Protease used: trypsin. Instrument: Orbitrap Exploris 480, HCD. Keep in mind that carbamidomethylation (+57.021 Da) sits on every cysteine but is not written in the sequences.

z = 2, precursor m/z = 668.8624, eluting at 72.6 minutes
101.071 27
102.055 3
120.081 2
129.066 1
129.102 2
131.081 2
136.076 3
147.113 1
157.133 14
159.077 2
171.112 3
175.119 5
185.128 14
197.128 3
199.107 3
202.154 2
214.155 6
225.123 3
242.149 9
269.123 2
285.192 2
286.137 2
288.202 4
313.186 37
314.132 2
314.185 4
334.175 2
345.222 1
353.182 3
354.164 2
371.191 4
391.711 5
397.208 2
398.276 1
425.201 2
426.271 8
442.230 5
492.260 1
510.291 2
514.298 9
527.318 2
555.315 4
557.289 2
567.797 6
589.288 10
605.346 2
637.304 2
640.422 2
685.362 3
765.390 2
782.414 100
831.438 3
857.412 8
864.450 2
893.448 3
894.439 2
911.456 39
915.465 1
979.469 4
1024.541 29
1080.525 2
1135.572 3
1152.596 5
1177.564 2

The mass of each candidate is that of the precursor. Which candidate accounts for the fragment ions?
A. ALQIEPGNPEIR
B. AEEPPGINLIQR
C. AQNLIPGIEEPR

ALQIEPGNPEIR, labeled A.

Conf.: 99%
Annotation:
  101.071 immonium Q
  102.055 immonium E
  157.133 a2
  175.119 y1
  185.128 b2
  214.155 internal LQ-CO
  242.149 internal LQ
  269.123 internal PGN
  285.192 a3
  288.202 y2
  313.186 b3
  334.175 y6-H2O(2+)
  353.182 internal QIE-H2O
  371.191 internal QIE
  391.711 y7(2+)
  397.208 internal IEPG
  398.276 a4
  426.271 b4
  514.298 y4
  527.318 a5
  555.315 b5
  567.797 y10-H2O(2+)
  685.362 y6
  765.390 y7-NH3
  782.414 y7
  893.448 y8-H2O
  911.456 y8
  1024.541 y9
  1135.572 y10-NH3
  1152.596 y10
Likely co-fragmented peptide: GTPTDCVIM[Oxidation]GIR (2+, m/z 668.32): b2 159.077, y3 345.222, y4 492.260, y5 605.346, y8 979.469, y10 1177.564